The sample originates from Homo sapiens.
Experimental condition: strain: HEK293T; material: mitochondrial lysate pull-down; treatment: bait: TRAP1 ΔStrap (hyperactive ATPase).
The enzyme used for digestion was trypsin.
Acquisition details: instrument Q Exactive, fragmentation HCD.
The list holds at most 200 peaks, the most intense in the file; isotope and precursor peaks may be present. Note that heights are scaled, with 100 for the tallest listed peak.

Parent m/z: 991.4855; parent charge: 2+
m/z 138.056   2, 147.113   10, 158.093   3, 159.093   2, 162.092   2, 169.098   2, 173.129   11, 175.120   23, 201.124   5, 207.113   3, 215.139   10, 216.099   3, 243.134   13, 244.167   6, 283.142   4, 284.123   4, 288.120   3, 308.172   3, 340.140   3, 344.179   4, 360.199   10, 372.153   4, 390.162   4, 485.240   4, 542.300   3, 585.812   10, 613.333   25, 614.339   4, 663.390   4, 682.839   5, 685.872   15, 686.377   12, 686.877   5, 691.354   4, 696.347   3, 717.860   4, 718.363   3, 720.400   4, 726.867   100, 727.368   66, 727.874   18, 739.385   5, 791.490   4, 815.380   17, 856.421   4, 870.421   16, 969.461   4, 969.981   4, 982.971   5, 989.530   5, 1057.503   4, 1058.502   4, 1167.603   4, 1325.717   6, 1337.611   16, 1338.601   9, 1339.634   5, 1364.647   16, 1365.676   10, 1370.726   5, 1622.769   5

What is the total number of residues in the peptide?
17 residues.

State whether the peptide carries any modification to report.
No, there is none to report.

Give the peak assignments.
175.120 y1; 360.199 y3; 815.380 y6; 1057.503 y8; 691.354 y11++; 726.867 y12++; 870.421 y15++; 243.134 b2; 344.179 b3; 1167.603 b11; 1622.769 b14; 158.093 y1-NH3; 1364.647 y11-NH3; 682.839 y11-NH3++; 717.860 y12-H2O++; 215.139 a2; 982.971 p-NH3++; 169.098 internal AP; 284.123 internal DAP; 288.120 internal TAD; 718.363 y12-H2O++ 13C; 727.368 y12++ 13C; 727.874 y12++ 13C2; 1058.502 y8 13C

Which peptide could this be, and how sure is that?
LETADAPARLEYYENAR
Confidence: firm